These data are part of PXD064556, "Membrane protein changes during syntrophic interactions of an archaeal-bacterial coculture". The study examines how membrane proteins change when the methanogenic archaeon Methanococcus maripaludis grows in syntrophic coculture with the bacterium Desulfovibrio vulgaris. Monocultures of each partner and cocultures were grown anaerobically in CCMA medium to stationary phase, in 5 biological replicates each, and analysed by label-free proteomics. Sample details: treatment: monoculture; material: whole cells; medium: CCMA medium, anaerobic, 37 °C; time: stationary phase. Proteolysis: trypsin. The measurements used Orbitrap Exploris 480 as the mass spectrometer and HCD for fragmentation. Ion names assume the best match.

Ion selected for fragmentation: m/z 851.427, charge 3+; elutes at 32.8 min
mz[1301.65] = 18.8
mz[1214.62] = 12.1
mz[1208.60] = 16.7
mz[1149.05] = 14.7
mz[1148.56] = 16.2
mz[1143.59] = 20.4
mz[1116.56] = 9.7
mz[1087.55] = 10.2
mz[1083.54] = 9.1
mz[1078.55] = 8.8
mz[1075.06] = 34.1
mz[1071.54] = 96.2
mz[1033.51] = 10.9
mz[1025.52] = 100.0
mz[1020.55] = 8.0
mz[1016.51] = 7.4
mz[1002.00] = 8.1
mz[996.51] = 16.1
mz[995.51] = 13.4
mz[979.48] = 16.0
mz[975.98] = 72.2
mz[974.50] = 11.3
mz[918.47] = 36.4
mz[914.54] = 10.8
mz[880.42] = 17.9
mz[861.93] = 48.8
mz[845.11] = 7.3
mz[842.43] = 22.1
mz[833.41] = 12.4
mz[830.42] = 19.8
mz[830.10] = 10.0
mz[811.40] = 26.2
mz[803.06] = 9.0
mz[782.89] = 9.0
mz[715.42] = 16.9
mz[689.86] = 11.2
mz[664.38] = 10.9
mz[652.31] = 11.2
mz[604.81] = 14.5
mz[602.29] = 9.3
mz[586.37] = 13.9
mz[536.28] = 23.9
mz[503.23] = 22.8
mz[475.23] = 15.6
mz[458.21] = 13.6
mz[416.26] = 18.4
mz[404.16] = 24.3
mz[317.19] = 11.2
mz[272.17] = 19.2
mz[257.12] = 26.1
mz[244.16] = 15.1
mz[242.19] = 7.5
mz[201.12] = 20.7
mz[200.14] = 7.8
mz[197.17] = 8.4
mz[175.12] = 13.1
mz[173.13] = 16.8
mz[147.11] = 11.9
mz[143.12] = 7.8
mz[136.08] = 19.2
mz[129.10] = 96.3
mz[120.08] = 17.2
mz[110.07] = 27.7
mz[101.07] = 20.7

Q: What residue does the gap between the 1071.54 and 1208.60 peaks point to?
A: The two peaks differ by 137.06; this matches histidine (H), residue mass 137.06.

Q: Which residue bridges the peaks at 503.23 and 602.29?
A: That is a gap of 99.06, so it matches valine (V) (residue mass 99.07).

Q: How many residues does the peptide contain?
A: 25 residues.

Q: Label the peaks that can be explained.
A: 175.12 [y1], 974.50 [y9], 1071.54 [y10], 536.28 [y10++], 1208.60 [y11], 604.81 [y11++], 689.86 [y13++], 782.89 [y15++], 811.40 [y16++], 861.93 [y17++], 918.47 [y18++], 975.98 [y19++], 1025.52 [y20++], 1075.06 [y21++], 1148.56 [y22++], 257.12 [b3], 404.16 [b4], 503.23 [b5], 602.29 [b6], 830.42 [b8], 1016.51 [y20-H2O++], 1116.56 [y22-CH4SO++], 101.07 [a2], 475.23 [a5], 110.07 [imm H]

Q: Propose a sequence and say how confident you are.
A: {"AGQM[Oxidation]VVDITGGEGIHPPNLMVGGMR": 0.99}

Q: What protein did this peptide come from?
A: Coenzyme F420 hydrogenase subunit alpha (fruA, Q6LXG9, Methanococcus maripaludis), residues 140 to 164.

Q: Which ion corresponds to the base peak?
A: What appears at m/z 1025.52 is y20++, namely the last 20 residues (VDITGGEGIHPPNLMVGGMR), charge 2+.

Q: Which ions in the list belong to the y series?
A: y1, y9, y10, y11, y13, y15, y16, y17, y18, y19, y20, y21 and y22.

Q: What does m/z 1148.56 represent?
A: At m/z 1148.56 the ion is y22++, which denotes the last 22 residues (MVVDITGGEGIHPPNLMVGGMR), charge 2+.